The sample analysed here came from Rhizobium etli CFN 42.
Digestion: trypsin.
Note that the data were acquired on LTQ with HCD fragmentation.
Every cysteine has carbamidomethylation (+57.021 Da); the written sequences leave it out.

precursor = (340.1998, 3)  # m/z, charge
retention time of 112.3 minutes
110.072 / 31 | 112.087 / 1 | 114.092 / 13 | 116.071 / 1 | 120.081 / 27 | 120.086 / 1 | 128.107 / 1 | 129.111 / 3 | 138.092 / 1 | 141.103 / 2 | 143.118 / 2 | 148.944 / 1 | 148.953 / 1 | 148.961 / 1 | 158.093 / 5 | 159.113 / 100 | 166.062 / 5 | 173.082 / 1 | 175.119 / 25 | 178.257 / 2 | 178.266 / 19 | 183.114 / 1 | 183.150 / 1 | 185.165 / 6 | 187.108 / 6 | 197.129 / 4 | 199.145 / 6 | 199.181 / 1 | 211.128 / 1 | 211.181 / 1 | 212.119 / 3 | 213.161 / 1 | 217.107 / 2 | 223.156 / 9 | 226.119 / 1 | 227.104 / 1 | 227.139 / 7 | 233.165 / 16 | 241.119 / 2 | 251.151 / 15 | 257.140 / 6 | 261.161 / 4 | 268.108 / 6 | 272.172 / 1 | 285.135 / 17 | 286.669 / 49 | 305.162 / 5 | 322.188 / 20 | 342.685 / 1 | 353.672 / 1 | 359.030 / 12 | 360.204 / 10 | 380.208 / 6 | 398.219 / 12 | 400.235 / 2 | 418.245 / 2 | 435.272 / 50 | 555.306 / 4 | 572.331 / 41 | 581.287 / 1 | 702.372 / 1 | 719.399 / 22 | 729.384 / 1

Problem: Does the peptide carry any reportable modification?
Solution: No reportable modification.

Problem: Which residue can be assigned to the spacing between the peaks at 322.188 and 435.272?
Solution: The interval measures 113.084 and matches leucine or isoleucine (L/I), residue mass 113.084.

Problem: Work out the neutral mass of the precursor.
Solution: Mass (neutral) 1017.578 Da, computed as (m/z − 1.00728) × 3.

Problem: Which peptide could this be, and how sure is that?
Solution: SVIFHLFR - 0.99

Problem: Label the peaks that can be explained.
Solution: 175.119 [y1]; 322.188 [y2]; 435.272 [y3]; 572.331 [y4]; 286.669 [y4²⁺]; 719.399 [y5]; 360.204 [y5²⁺]; 187.108 [b2]; 158.093 [y1-NH3]; 305.162 [y2-NH3]; 418.245 [y3-NH3]; 555.306 [y4-NH3]; 702.372 [y5-NH3]; 159.113 [a2]; 185.165 [int(VI-CO)]; 213.161 [int(VI)]; 223.156 [int(HL-CO)]; 233.165 [int(IF-CO)]; 251.151 [int(HL)]; 257.140 [int(FH-CO)]; 261.161 [int(IF)]; 285.135 [int(FH)]; 398.219 [int(IFH)]; 110.072 [imm. H]; 112.087 [imm. R-NH3]; 120.081 [imm. F]

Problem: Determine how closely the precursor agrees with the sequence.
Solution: The m/z should be 340.1993 in theory, so the error is +1.6 ppm.

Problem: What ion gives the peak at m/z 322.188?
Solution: The ion y2 accounts for m/z 322.188: the last 2 residues (FR), charge 1+.

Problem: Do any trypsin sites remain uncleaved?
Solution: Zero missed sites.

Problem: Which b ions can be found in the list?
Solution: b2.